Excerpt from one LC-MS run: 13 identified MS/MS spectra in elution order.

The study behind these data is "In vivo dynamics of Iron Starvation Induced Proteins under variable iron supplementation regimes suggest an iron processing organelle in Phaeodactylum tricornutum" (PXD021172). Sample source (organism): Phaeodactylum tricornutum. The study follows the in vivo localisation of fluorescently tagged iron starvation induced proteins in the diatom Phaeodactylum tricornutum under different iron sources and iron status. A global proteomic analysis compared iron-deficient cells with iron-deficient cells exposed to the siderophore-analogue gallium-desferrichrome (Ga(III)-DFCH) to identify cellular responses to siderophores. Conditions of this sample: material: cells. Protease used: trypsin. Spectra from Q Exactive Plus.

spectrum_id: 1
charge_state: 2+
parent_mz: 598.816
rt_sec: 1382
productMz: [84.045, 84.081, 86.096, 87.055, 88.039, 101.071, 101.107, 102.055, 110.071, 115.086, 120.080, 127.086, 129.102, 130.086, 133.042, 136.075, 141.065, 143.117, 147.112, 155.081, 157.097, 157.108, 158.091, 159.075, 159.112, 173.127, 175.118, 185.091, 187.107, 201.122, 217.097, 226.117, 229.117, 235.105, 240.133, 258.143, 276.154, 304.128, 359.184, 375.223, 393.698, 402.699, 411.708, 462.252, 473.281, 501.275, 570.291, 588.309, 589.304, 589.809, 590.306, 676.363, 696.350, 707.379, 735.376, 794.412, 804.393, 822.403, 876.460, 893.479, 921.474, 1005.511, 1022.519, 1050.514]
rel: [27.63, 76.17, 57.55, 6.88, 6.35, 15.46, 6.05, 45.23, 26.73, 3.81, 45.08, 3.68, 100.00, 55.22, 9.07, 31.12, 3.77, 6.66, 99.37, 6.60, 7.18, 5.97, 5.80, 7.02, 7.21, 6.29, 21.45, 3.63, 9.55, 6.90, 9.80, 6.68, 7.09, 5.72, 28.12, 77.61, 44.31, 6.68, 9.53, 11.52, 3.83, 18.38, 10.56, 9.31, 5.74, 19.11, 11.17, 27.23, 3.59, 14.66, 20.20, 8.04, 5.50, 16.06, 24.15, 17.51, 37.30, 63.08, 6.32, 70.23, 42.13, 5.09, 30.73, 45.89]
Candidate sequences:
1. RSGSISFSVEK 99%
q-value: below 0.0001
Organism: Phaeodactylum tricornutum
Peak identities: 84.045 [imm E-H2O], 84.081 [imm K-NH3], 86.096 [imm L/I], 101.107 [imm K], 102.055 [imm E], 120.080 [imm F], 129.102 [y1-H2O], 130.086 [y1-NH3], 147.112 [y1], 159.112 [internal SV-CO], 173.127 [internal SI-CO], 187.107 [internal SV], 201.122 [internal SI], 217.097 [internal SF-H2O], 229.117 [internal VE], 235.105 [internal SF], 258.143 [y2-H2O], 276.154 [y2], 359.184 [b7-H2O^2], 375.223 [y3], 402.699 [b8-H2O^2], 411.708 [b8^2], 462.252 [y4], 473.281 [a5], 501.275 [b5], 570.291 [b6-H2O], 588.309 [b6], 589.809 [precursor-H2O^2], 590.306 [precursor-NH3^2], 696.350 [y6], 707.379 [a7], 735.376 [b7], 794.412 [a8], 804.393 [b8-H2O], 822.403 [b8], 893.479 [a9], 921.474 [b9], 1022.519 [y10-H2O], 1050.514 [b10]

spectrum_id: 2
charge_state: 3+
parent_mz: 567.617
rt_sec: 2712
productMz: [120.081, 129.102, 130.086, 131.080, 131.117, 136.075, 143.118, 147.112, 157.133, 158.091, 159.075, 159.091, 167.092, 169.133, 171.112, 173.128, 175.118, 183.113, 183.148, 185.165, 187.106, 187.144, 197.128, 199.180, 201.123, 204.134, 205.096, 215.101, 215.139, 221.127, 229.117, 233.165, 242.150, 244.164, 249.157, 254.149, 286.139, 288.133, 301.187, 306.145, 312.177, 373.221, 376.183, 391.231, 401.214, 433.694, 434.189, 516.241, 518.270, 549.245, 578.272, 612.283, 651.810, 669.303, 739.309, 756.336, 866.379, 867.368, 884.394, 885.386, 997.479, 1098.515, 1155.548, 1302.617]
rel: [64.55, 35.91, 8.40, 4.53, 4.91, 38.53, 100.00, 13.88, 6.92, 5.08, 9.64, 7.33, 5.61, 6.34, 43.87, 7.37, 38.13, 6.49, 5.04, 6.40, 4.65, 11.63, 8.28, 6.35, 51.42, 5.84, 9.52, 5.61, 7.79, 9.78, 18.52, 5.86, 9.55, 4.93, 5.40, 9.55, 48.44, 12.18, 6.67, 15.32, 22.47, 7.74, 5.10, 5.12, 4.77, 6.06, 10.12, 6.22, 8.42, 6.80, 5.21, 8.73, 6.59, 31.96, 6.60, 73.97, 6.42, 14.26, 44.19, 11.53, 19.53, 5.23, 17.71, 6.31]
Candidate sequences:
1. AVDIFGTLQSGGNEHR 99%
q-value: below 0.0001
Organism: Phaeodactylum tricornutum
Peak identities: 120.081 [imm F], 131.080 [internal GT-CO], 143.118 [a2], 158.091 [y1-NH3], 159.075 [internal GT], 171.112 [b2], 175.118 [y1], 187.106 [internal VD-CO], 187.144 [internal TL-CO], 197.128 [internal TL-H2O], 201.123 [internal DI-CO], 205.096 [internal FG], 215.101 [internal VD], 215.139 [internal TL], 229.117 [internal DI], 242.150 [internal LQ], 286.139 [b3], 288.133 [internal FGT-H2O], 306.145 [internal FGT], 312.177 [y2], 376.183 [internal DIF], 433.694 [y8-H2O^2], 434.189 [y8-NH3^2], 578.272 [y11^2], 612.283 [y5], 651.810 [y12^2], 669.303 [y6], 739.309 [y7-NH3], 756.336 [y7], 866.379 [y8-H2O], 867.368 [y8-NH3], 884.394 [y8], 997.479 [y9], 1155.548 [y11], 1302.617 [y12]

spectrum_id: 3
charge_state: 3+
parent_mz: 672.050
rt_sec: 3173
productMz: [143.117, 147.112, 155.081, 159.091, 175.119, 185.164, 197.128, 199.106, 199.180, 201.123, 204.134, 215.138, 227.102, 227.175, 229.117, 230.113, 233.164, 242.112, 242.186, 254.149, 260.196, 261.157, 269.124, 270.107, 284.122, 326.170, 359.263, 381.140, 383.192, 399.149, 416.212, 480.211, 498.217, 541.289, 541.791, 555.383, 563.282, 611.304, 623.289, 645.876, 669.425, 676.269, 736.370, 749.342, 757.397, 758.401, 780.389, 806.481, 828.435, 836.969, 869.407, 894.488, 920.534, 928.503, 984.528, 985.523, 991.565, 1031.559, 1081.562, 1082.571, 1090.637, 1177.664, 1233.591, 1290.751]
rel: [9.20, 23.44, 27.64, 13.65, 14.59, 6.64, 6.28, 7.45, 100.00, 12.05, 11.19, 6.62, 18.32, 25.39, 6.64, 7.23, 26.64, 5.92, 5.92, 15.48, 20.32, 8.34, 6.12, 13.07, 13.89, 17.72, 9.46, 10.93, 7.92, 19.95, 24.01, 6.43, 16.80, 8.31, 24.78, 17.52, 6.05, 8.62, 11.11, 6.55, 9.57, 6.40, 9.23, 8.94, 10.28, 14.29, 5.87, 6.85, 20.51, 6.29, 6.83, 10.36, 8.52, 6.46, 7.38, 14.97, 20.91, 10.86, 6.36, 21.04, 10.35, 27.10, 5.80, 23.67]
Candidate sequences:
1. IIDGPEVLSVANHNPVVIK 99%
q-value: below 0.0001
Organism: Phaeodactylum tricornutum
Peak identities: 147.112 [y1], 199.180 [a2], 227.175 [b2], 242.186 [y2-H2O], 260.196 [y2], 270.107 [internal DGP], 284.122 [internal GPE], 326.170 [internal PEV], 359.263 [y3], 383.192 [internal IDGP], 399.149 [internal DGPE], 555.383 [y5], 645.876 [y12^2], 669.425 [y6], 806.481 [y7], 828.435 [b16^2], 836.969 [y16^2], 894.488 [y17^2], 920.534 [y8], 991.565 [y9], 1090.637 [y10], 1177.664 [y11], 1290.751 [y12]

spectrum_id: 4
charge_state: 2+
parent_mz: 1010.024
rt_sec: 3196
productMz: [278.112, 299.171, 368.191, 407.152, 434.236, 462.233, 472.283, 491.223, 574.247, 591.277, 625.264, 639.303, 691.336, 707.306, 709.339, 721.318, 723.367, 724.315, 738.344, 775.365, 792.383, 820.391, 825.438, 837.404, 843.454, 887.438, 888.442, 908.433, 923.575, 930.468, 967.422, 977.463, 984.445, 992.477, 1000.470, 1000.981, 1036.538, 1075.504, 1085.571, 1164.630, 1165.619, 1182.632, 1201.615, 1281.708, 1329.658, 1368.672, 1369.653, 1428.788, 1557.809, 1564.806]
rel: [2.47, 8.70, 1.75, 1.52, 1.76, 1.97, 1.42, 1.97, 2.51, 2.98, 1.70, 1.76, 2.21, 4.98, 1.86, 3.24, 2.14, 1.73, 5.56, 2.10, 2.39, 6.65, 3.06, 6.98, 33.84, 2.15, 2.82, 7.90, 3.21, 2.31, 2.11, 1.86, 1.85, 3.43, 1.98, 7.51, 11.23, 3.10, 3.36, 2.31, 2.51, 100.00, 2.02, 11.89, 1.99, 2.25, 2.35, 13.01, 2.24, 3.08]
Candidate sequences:
1. LANYEFVPPNVEEELKK 90%
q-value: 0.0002
Organism: Phaeodactylum tricornutum
Peak identities: 278.112 [internal NY], 299.171 [b3], 407.152 [internal NYE], 434.236 [a4], 462.233 [b4], 574.247 [b5-NH3], 591.277 [b5], 721.318 [b6-NH3], 738.344 [b6], 820.391 [b7-NH3], 837.404 [b7], 1085.571 [y9], 1164.630 [y10-H2O], 1165.619 [y10-NH3], 1182.632 [y10], 1281.708 [y11], 1428.788 [y12], 1557.809 [y13]

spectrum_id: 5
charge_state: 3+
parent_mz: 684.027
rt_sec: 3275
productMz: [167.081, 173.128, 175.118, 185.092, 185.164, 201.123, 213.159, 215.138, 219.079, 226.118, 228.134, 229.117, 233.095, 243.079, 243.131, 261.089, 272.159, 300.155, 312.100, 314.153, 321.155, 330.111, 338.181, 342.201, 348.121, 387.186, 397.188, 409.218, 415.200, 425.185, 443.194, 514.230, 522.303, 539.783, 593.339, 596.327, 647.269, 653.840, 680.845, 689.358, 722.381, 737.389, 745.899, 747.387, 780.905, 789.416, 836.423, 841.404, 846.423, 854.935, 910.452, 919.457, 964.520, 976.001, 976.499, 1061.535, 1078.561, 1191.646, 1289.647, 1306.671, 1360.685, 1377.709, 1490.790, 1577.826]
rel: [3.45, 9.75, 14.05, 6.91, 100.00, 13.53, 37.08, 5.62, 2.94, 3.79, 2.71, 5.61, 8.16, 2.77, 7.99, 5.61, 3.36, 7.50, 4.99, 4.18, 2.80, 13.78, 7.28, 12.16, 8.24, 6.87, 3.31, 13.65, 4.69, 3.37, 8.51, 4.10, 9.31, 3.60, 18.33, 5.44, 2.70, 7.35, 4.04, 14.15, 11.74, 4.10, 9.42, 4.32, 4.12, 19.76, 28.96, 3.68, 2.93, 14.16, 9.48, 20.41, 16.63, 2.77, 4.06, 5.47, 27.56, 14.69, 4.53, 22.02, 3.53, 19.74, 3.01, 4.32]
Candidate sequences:
1. VIEMSLADLNKNEALAYR 99%
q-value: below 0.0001
Organism: Phaeodactylum tricornutum
Peak identities: 173.128 [internal SL-CO], 175.118 [y1], 185.164 [a2], 201.123 [internal SL], 213.159 [b2], 215.138 [internal IE-CO], 219.079 [internal MS], 228.134 [internal LN], 229.117 [internal DL], 233.095 [internal EM-CO], 243.079 [internal EM-H2O], 243.131 [internal IE], 261.089 [internal EM], 272.159 [internal SLA], 300.155 [internal LAD], 321.155 [y2-NH3], 330.111 [internal EMS-H2O], 338.181 [y2], 342.201 [b3], 348.121 [internal EMS], 387.186 [internal SLAD], 409.218 [y3], 522.303 [y4], 539.783 [y9^2], 593.339 [y5], 596.327 [y10^2], 653.840 [y11^2], 680.845 [y12-NH3^2], 689.358 [y12^2], 722.381 [y6], 737.389 [y13-NH3^2], 745.899 [y13^2], 780.905 [y14-NH3^2], 789.416 [y14^2], 836.423 [y7], 841.404 [b8-H2O], 846.423 [y15-NH3^2], 854.935 [y15^2], 910.452 [y16-H2O^2], 919.457 [y16^2], 964.520 [y8], 976.001 [y17^2], 976.499 [y17^2 M+1], 1061.535 [y9-NH3], 1078.561 [y9], 1191.646 [y10], 1289.647 [y11-NH3], 1306.671 [y11], 1360.685 [y12-NH3], 1377.709 [y12], 1490.790 [y13], 1577.826 [y14]

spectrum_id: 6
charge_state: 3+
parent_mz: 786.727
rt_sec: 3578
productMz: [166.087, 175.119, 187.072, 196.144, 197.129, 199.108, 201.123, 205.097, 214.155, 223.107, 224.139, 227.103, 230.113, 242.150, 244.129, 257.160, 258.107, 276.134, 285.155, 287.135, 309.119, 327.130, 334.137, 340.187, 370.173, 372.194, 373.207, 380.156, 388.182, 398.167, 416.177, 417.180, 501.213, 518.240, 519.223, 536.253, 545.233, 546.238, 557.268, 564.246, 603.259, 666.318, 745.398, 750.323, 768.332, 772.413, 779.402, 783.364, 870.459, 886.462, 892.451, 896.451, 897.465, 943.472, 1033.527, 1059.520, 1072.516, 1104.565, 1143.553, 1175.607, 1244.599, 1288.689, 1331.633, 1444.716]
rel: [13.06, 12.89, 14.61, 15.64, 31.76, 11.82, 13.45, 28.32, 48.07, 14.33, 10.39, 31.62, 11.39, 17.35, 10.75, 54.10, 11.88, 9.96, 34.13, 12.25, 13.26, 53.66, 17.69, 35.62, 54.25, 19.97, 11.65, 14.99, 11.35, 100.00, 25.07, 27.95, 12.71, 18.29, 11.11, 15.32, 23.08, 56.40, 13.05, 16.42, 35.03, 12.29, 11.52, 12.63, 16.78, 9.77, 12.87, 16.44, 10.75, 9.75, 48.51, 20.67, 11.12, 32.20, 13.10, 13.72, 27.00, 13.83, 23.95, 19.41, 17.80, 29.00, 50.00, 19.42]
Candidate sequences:
1. QLFGEPELLSTAEGNGWRPEK 99%
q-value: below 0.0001
Peak identities: 214.155 [a2], 224.139 [b2-H2O], 242.150 [b2], 258.107 [internal AEG], 334.137 [internal FGE], 340.187 [internal PEL], 372.194 [b3-NH3], 373.207 [y3], 557.268 [b5-H2O], 666.318 [y12^2], 772.413 [y6], 779.402 [y14^2], 783.364 [b7-H2O], 892.451 [y16^2], 896.451 [b8-H2O], 943.472 [y8], 1072.516 [y9], 1143.553 [y10], 1244.599 [y11], 1331.633 [y12], 1444.716 [y13]

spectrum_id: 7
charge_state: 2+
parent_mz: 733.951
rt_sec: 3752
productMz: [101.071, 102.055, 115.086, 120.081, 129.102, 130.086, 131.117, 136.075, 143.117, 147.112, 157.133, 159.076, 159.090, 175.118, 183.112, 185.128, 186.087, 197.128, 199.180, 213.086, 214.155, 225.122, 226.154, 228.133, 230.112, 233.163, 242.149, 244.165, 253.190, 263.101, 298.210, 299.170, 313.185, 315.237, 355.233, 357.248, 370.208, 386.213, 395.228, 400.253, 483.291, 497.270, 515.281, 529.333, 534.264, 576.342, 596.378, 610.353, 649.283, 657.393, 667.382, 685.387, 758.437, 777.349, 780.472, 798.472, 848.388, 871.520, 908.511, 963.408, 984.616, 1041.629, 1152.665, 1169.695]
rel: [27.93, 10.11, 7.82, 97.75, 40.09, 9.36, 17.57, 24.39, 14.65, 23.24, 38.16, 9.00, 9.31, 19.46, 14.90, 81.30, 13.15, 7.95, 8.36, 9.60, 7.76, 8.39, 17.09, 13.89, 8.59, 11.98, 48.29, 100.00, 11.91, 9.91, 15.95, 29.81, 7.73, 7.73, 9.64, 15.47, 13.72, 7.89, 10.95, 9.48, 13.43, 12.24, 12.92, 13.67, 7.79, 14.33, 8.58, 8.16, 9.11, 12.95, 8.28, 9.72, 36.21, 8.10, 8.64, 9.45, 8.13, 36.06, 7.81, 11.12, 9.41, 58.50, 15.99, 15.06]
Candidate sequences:
1. LAIQGLLTQTALPK 99%
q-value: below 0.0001
Organism: Phaeodactylum tricornutum
Peak identities: 101.071 [imm Q], 129.102 [y1-H2O], 130.086 [y1-NH3], 147.112 [y1], 157.133 [a2], 185.128 [b2], 186.087 [internal QG], 214.155 [internal IQ-CO], 226.154 [y2-H2O], 230.112 [internal TQ], 242.149 [internal IQ], 244.165 [y2], 298.210 [b3], 299.170 [internal IQG], 313.185 [internal AIQ], 357.248 [y3], 370.208 [internal AIQG], 483.291 [b5], 529.333 [y5], 576.342 [y11-H2O^2], 596.378 [b6], 657.393 [y6], 758.437 [y7], 871.520 [y8], 984.616 [y9], 1041.629 [y10], 1152.665 [y11-NH3], 1169.695 [y11]

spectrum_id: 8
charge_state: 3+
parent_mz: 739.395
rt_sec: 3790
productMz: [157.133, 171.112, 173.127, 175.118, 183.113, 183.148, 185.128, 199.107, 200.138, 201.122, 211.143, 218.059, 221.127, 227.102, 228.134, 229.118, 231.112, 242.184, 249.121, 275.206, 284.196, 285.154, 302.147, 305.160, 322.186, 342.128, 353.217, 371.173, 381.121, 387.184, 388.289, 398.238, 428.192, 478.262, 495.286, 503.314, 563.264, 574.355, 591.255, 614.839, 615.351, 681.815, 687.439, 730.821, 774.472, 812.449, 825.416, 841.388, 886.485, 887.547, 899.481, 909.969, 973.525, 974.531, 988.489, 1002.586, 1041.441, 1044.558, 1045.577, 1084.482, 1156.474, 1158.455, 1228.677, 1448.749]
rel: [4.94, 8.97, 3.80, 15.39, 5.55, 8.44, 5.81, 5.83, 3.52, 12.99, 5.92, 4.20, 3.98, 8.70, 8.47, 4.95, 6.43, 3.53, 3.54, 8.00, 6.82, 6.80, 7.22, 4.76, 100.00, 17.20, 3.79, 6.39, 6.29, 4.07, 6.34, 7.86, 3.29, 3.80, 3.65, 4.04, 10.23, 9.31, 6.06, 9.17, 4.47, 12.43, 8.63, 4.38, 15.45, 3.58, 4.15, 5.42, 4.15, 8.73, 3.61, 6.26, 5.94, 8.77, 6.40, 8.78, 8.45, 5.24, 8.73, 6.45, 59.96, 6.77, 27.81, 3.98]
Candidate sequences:
1. LGLNPLC(cam)GYPEDLSIADIKK 99%
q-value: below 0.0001
Organism: Phaeodactylum tricornutum
Peak identities: 171.112 [b2], 275.206 [y2], 284.196 [b3], 285.154 [internal GLN], 342.128 [internal PED], 371.173 [internal PLC(cam)], 381.121 [internal C(cam)GY], 387.184 [internal SIAD], 388.289 [y3], 398.238 [b4], 428.192 [internal PLC(cam)G], 478.262 [b5-NH3], 495.286 [b5], 503.314 [y4], 574.355 [y5], 591.255 [internal PLC(cam)GY], 614.839 [y11^2], 687.439 [y6], 774.472 [y7], 825.416 [b8], 887.547 [y8], 909.969 [y16^2], 988.489 [b9], 1002.586 [y9], 1228.677 [y11], 1448.749 [y13]

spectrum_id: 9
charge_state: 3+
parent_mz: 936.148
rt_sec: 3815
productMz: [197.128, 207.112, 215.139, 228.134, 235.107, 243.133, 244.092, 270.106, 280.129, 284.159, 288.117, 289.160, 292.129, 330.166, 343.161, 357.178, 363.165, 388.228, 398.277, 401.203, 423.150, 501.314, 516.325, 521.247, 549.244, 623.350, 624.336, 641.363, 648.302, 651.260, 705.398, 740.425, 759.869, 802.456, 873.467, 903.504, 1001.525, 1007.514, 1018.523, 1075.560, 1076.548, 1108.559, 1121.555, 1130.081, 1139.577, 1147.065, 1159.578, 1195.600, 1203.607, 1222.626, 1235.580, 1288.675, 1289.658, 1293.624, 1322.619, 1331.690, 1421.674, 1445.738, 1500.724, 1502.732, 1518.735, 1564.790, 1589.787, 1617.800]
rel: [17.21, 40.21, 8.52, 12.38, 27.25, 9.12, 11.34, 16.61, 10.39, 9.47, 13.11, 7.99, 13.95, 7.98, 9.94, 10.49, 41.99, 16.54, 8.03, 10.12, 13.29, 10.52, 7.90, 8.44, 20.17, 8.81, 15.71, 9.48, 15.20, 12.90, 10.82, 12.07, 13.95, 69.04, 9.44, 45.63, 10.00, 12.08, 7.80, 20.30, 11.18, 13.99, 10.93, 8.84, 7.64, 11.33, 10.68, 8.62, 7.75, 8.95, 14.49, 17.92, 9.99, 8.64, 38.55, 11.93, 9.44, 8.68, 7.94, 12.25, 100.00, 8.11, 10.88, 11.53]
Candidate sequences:
1. ASELLSEANKLTQQYEQELDNVRK 90%
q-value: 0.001
Organism: Phaeodactylum tricornutum
Peak identities: 270.106 [b3-H2O], 288.117 [b3], 401.203 [b4], 516.325 [y4], 873.467 [y7], 1001.525 [y8], 1139.577 [b11-NH3], 1147.065 [y19^2], 1203.607 [y20^2], 1293.624 [y10], 1421.674 [y11]

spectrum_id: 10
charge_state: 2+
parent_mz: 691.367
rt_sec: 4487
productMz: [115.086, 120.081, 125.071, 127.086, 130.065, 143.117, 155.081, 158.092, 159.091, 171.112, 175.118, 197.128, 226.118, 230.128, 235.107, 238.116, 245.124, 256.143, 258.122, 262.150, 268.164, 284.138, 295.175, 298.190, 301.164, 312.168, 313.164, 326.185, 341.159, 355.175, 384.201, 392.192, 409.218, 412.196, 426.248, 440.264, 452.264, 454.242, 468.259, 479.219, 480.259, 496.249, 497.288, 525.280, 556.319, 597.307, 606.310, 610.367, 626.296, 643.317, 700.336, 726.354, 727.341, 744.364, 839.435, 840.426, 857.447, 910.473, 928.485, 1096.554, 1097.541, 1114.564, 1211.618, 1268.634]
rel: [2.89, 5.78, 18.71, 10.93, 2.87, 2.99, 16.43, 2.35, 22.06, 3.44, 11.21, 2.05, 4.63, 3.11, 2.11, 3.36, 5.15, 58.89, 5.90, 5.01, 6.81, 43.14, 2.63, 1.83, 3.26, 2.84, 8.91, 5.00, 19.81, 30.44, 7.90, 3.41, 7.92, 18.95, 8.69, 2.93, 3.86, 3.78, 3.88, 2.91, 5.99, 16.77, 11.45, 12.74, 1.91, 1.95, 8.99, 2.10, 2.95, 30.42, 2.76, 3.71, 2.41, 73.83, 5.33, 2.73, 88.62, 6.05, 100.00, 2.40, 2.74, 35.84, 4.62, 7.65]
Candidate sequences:
1. LGPWALTFSFSR 99%
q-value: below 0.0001
Organism: Phaeodactylum tricornutum
Peak identities: 120.081 [imm F], 127.086 [internal GP-CO], 143.117 [a2], 155.081 [internal GP], 158.092 [y1-NH3], 159.091 [imm W], 171.112 [b2], 175.118 [y1], 230.128 [internal WA-CO], 235.107 [internal FS], 245.124 [y2-NH3], 256.143 [internal PW-CO], 258.122 [internal WA], 262.150 [y2], 268.164 [b3], 284.138 [internal PW], 341.159 [internal GPW], 355.175 [internal PWA], 392.192 [y3-NH3], 409.218 [y3], 412.196 [internal GPWA], 426.248 [a4], 454.242 [b4], 468.259 [internal PWAL], 479.219 [y4-NH3], 496.249 [y4], 497.288 [a5], 525.280 [b5], 597.307 [y10-H2O^2], 606.310 [y10^2], 626.296 [y5-NH3], 643.317 [y5], 726.354 [y6-H2O], 727.341 [y6-NH3], 744.364 [y6], 839.435 [y7-H2O], 840.426 [y7-NH3], 857.447 [y7], 910.473 [y8-H2O], 928.485 [y8], 1096.554 [y9-H2O], 1097.541 [y9-NH3], 1114.564 [y9], 1211.618 [y10], 1268.634 [y11]

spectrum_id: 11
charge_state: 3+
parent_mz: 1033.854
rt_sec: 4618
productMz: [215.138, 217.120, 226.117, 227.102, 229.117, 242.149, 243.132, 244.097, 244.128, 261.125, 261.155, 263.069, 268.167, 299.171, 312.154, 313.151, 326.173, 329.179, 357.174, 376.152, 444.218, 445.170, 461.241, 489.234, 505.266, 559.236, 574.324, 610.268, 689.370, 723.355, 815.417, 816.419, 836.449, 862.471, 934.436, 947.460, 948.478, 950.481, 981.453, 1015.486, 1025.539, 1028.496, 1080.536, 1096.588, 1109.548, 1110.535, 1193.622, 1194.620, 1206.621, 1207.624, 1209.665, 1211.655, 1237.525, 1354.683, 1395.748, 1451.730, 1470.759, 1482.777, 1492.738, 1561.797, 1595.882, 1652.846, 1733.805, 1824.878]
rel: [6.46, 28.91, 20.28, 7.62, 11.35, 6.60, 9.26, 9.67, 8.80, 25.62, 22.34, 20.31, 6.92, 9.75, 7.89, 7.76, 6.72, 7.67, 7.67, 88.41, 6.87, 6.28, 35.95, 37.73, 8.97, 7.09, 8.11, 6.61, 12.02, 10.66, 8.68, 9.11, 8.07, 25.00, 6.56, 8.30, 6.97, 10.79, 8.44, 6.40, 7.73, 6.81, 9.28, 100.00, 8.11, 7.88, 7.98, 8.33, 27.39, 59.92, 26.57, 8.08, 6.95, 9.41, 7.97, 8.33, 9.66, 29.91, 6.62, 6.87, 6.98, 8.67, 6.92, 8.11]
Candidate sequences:
1. LM(ox)DILSNEDNTEIISWLPHGNGFIINK 90%
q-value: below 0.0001
Organism: Phaeodactylum tricornutum
Peak identities: 215.138 [internal EI-CO], 229.117 [internal DI], 243.132 [internal EI], 244.128 [y2-NH3], 261.125 [b2], 261.155 [y2], 263.069 [internal M(ox)D], 312.154 [b3-CH4SO], 376.152 [b3], 461.241 [a4], 489.234 [b4], 610.268 [internal PHGNGF], 862.471 [y8], 1096.588 [y10], 1110.535 [b19-H2O^2], 1209.665 [y11], 1395.748 [y12], 1482.777 [y13], 1595.882 [y14]

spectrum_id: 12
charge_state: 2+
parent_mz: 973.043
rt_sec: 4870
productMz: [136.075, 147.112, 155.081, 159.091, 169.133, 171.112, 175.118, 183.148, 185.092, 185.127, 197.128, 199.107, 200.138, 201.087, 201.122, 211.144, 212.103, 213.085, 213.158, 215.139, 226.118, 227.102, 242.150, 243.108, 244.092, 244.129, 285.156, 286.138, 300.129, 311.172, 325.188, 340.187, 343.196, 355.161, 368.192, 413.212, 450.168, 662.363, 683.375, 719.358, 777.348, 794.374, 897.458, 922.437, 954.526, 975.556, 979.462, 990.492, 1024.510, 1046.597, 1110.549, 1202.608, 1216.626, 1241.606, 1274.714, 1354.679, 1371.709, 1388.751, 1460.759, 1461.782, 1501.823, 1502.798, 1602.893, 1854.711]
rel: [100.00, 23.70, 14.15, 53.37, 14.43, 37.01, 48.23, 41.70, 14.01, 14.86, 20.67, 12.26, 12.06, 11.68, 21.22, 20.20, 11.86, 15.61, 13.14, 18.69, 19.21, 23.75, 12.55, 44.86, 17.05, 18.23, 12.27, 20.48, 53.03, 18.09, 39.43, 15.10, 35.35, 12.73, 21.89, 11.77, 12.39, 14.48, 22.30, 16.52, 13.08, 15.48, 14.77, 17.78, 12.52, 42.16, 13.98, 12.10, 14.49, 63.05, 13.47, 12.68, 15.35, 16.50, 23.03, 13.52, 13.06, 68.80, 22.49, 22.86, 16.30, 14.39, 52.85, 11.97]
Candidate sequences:
1. DKVTINDIASIITLC(cam)LR 99%
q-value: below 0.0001
Organism: Phaeodactylum tricornutum
Peak identities: 175.118 [y1], 226.118 [b2-H2O], 227.102 [b2-NH3], 244.129 [b2], 325.188 [b3-H2O], 343.196 [b3], 662.363 [y5], 975.556 [y8], 1046.597 [y9], 1274.714 [y11], 1388.751 [y12], 1501.823 [y13], 1602.893 [y14]

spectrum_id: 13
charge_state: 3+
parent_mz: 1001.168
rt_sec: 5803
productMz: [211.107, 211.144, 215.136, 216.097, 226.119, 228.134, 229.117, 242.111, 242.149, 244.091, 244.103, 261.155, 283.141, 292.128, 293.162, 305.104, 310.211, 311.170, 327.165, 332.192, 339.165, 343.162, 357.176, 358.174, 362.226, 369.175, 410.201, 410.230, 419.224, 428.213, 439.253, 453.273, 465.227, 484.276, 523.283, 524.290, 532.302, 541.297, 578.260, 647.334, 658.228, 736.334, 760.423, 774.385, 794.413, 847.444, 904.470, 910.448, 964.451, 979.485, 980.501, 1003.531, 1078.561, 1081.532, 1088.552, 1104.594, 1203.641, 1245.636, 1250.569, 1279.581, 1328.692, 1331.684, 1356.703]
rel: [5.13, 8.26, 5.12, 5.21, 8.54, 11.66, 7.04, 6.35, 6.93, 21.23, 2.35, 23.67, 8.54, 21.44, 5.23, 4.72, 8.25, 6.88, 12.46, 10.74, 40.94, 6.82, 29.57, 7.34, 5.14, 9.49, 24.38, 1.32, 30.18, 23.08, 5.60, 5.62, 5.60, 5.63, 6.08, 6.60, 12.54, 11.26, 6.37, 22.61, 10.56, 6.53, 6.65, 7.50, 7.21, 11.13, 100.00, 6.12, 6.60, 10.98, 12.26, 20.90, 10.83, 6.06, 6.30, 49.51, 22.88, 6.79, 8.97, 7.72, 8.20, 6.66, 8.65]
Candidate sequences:
1. EVQALANDYLQDFYQVTVGSLDLSANK 99%
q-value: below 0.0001
Organism: Phaeodactylum tricornutum
Peak identities: 211.107 [b2-H2O], 216.097 [internal QD-CO], 228.134 [internal VQ], 229.117 [b2], 242.149 [internal LQ], 244.091 [internal QD], 261.155 [y2], 292.128 [internal YQ], 332.192 [y3], 339.165 [b3-H2O], 357.176 [b3], 410.201 [b4-H2O], 419.224 [y4], 428.213 [b4], 523.283 [b5-H2O], 532.302 [y5], 541.297 [b5], 647.334 [y6], 760.423 [y7], 847.444 [y8], 904.470 [y9], 1003.531 [y10], 1104.594 [y11], 1203.641 [y12]